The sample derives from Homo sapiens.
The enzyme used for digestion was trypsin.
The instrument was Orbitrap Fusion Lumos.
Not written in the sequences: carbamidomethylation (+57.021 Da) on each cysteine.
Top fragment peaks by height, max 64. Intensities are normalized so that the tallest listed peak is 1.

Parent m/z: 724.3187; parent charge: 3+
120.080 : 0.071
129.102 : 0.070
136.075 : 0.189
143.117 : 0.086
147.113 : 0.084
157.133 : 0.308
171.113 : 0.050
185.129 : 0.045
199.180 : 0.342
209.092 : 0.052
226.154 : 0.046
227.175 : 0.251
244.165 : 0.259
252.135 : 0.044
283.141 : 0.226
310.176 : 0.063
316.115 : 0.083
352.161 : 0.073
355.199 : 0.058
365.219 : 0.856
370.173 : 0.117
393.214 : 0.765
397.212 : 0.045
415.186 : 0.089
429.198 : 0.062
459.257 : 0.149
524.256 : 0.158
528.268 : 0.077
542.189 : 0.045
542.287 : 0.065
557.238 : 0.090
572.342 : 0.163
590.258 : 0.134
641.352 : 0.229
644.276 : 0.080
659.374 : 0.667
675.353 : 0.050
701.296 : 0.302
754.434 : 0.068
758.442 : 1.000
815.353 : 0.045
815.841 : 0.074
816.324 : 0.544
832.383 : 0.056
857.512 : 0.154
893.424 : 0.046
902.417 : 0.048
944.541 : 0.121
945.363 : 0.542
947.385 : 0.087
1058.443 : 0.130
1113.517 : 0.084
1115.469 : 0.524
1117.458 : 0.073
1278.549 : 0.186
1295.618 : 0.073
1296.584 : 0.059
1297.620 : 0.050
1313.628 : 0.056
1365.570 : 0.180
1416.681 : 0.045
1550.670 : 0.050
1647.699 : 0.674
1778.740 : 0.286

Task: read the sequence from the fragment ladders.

The precursor at m/z 724.3187, charge 3+, has a neutral mass of 2169.934 Da.

y series, read from the C-terminus, starting from water plus a proton (19.018):
y1 147.113: +128.095 = K
y2 310.176: +163.063 = Y
y3 397.212: +87.036 = S
y4 557.238: +160.026 = C(+57.02)
y5 644.276: +87.038 = S
y6 701.296: +57.020 = G
y7 816.324: +115.028 = D
y8 945.363: +129.039 = E
y9 1058.443: +113.080 = L/I
y10 1115.469: +57.026 = G
y11 1278.549: +163.080 = Y
y12 1365.570: +87.021 = S
y 1647.699: +282.129 = a gap of unknown composition
y 1778.740: +131.041 = M
Step from the last y ion to MH+: 392.20 = a gap of unknown composition

Stepping through the b ions from the N-terminus, beginning from a proton (1.007):
b2 209.092: +208.085 = a gap (could be A + H, in either order)
b4 393.214: +184.122 = a gap (could be A + L/I, in either order)
b5 524.256: +131.042 = M
b 893.424: +369.168 = a gap of unknown composition
b 1113.517: +220.093 = a gap (could be G + Y, in either order)

These singly charged ions give only part of the sequence: {208.085}{184.122}M{282.129}SYGLEDGSCSYK. L = Leu or Ile.

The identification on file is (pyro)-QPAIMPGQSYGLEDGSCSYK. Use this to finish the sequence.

208.085 Da is (pyro)-QP, whose residues add up to 208.085.
184.122 Da is AI, whose residues add up to 184.121.
282.129 Da is PGQ, whose residues add up to 282.133.
Calculated mass 2169.935 Da; observed 2169.934 Da.

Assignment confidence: 99%
Identified fragments: 365.219 a4, 393.214 b4, 1647.699 y15, 816.324 y7, 945.363 y8, 1115.469 y10, 157.133 AI-CO internal, 701.296 y6, 1778.740 y16, 283.141 PGQ internal, 136.075 immonium Y, 1278.549 y11, 1365.570 y12, 524.256 b5, 590.258 PGQSYG internal, 1058.443 y9, 370.173 PGQS internal, 557.238 y4, 415.186 GLED internal, 143.117 GL-CO internal, 147.113 y1, 1113.517 b11, 644.276 y5, 815.841 y15-NH3²⁺, 129.102 y1-H2O, 310.176 y2, 209.092 b2, 171.113 GL internal, 1550.670 y14, 893.424 b9, 397.212 y3, 815.353 y15-H2O²⁺, 185.129 AI internal, 252.135 a3